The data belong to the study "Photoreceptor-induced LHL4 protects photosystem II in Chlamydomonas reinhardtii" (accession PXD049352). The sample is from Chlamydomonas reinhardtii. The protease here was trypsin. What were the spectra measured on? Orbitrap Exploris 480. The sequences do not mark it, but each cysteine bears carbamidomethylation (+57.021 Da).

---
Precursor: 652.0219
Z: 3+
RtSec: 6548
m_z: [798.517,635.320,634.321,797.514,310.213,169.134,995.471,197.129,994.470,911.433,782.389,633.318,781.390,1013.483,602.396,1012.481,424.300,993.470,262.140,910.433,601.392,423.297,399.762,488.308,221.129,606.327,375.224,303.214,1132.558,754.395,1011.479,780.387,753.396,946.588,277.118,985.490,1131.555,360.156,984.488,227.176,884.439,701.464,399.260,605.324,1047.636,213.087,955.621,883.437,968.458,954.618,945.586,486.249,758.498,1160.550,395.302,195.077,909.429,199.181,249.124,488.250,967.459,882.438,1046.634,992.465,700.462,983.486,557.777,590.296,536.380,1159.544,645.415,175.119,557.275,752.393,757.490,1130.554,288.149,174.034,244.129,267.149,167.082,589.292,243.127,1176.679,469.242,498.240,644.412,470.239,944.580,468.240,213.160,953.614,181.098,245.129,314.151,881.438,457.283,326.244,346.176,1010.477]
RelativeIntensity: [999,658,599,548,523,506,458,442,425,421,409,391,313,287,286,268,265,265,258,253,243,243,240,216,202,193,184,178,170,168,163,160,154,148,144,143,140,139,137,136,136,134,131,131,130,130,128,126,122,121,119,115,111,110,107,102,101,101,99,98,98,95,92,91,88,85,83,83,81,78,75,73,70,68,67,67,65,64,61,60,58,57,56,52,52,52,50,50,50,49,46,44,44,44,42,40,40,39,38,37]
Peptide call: RMPTFFETFPVLLLDK
Posterior probability: 0.99
PTMs: none | Theoretical neutral mass: 1953.0434 Da | Share of listed intensity explained: 18% | Taxon: Chlamydomonas reinhardtii | Stretches of unproven order: R1-M2, P3-T4, D15-K16
Ions assigned: 262.140: y2 | 375.224: y3 | 488.308: y4 | 601.392: y5 | 700.462: y6 | 797.514: y7 | 399.260: y7^2+ | 944.580: y8 | 288.149: b2 | 486.249: b4 | 633.318: b5 | 780.387: b6 | 909.429: b7 | 1010.477: b8 | 244.129: y2-H2O | 468.240: b4-H2O | 992.465: b8-H2O | 605.324: a5 | 752.393: a6 | 881.438: a7